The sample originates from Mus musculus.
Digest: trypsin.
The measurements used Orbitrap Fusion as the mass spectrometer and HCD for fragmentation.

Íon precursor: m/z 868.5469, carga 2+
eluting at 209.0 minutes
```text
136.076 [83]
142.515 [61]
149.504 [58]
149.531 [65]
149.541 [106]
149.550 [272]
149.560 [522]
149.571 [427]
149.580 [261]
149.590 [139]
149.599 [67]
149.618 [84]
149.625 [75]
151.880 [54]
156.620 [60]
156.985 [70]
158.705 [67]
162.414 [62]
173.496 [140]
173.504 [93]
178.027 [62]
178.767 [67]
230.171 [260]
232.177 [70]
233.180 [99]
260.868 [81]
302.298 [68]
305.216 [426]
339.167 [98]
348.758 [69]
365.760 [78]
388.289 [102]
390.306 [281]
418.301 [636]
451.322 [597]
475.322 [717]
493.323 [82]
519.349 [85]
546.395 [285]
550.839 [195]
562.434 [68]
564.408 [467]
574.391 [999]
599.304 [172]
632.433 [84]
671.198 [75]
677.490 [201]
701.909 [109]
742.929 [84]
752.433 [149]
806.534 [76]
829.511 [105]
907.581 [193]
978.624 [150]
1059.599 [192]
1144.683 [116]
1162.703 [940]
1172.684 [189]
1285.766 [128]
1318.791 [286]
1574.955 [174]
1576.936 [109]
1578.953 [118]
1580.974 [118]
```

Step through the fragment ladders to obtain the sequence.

Precursor at m/z 868.5469 and 2+, hence neutral mass 1735.079 Da.

y ladder from the C-terminus, baseline water + proton = 19.018:
y1 451.322: +432.304 = K(+304.21)
y2 564.408: +113.086 = L/I
y3 677.490: +113.082 = L/I
y4 806.534: +129.044 = E
y5 907.581: +101.047 = T
y6 978.624: +71.043 = A
y8 1162.703: +184.079 = a gap, perhaps P + S
y? 1318.791: +156.088 = a gap, perhaps R, or G + V
The gap from the last y ion to the whole peptide (MH+) is 417.30, which corresponds to L/I with the terminal +304.21

b ladder from the N-terminus, baseline proton = 1.007:
b1 418.301: +417.294 = L/I with the terminal +304.21
b2 475.322: +57.021 = G
b3 574.391: +99.069 = V
b? 829.511: +255.120 = unidentified residues
b? 1059.599: +230.088 = a gap, perhaps E + T
b? 1172.684: +113.085 = L/I
b? 1285.766: +113.082 = L/I
Difference between MH+ less water and the last b ion: 432.31 = K(+304.21)

Sequence with mass gaps: (tmtpro)-LGV<184.079>ATELLK(tmtpro). Read L as L or I.

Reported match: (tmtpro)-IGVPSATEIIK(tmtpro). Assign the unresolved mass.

184.079 = PS (calculated 184.085)
Whole peptide: calculated 1735.074 Da, measured 1735.079.

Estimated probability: 99%
What each peak is:
- 305.22: tag ion
- 390.31: a1
- 418.30: b1
- 451.32: y1
- 475.32: b2
- 546.40: a3
- 564.41: y2
- 574.39: b3
- 599.30: int PSATEI
- 677.49: y3
- 806.53: y4
- 829.51: b6
- 907.58: y5
- 978.62: y6
- 1059.60: b8
- 1144.68: y8-H2O
- 1162.70: y8
- 1172.68: b9
- 1285.77: b10
- 1318.79: y10